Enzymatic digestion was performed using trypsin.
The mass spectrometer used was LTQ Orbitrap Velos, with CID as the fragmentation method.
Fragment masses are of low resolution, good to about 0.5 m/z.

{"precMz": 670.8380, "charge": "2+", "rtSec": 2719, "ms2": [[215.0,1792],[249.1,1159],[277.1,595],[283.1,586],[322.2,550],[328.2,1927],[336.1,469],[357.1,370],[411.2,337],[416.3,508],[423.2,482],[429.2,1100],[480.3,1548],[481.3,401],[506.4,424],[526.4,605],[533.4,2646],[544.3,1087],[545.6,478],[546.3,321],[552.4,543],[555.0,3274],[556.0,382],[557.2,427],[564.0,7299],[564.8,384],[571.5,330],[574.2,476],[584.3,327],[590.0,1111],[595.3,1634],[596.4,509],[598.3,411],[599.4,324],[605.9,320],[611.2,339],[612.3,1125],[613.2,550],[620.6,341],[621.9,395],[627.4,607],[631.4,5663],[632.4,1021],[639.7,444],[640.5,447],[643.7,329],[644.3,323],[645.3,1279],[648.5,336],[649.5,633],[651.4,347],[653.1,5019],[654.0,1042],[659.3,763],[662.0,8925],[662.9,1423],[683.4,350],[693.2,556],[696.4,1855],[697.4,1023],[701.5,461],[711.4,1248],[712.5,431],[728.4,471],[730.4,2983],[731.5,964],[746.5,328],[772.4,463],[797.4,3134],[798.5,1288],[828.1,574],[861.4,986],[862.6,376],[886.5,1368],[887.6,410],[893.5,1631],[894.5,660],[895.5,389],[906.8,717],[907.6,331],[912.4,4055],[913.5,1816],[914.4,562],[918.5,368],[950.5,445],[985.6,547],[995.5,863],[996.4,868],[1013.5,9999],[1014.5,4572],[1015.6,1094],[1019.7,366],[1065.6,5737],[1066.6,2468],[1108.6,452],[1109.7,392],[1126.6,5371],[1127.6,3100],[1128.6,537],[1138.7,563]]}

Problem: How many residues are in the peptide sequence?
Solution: It has 12 residues.

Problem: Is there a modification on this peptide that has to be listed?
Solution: No modifications to list.

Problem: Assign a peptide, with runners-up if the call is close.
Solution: TLITDTTDGTFR (prob. 0.99)

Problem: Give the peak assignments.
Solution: 215.0 -> b2; 322.2 -> y2; 328.2 -> b3; 411.2 -> b4-H2O; 423.2 -> y3; 429.2 -> b4; 480.3 -> y4; 481.3 -> y4 isotope; 526.4 -> b5-H2O; 544.3 -> b5; 564.0 -> y10^2+; 595.3 -> y5; 596.4 -> y5 isotope; 627.4 -> b6-H2O; 645.3 -> b6; 662.0 -> p-H2O^2+; 696.4 -> y6; 697.4 -> y6 isotope; 728.4 -> b7-H2O; 746.5 -> b7; 797.4 -> y7; 798.5 -> y7 isotope; 861.4 -> b8; 862.6 -> b8 isotope; 912.4 -> y8; 913.5 -> y8 isotope; 918.5 -> b9; 995.5 -> y9-H2O; 996.4 -> y9-NH3; 1013.5 -> y9; 1014.5 -> y9 isotope; 1108.6 -> y10-H2O; 1109.7 -> y10-H2O isotope; 1126.6 -> y10; 1127.6 -> y10 isotope

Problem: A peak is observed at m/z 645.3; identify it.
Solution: m/z 645.3 is labelled b6, which refers to the first 6 residues (TLITDT), charge 1+.